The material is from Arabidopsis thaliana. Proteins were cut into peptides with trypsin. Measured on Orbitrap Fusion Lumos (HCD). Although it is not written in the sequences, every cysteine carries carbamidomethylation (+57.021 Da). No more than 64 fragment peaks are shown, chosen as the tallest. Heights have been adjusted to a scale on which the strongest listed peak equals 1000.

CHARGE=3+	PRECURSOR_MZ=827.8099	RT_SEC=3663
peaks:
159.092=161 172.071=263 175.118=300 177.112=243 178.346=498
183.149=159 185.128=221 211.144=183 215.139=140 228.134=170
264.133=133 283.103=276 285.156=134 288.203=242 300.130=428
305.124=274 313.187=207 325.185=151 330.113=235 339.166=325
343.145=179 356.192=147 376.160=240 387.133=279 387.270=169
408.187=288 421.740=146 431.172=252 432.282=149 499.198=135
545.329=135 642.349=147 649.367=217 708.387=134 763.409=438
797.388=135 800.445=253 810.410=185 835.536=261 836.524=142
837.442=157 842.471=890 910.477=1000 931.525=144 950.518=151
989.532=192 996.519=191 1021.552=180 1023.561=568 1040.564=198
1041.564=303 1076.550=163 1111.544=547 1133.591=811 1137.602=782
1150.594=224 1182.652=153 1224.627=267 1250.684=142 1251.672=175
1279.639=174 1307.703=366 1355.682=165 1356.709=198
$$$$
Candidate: K[+43.0058]LNLPILPTTTIGSFPQTVELR
Match confidence: very low
Lower-ranked matches: nothing close
Identified fragments: 175.118 y1, 288.203 y2, 421.740 y7^2+, 835.536 b7, 842.471 y7, 989.532 y8, 1133.591 y10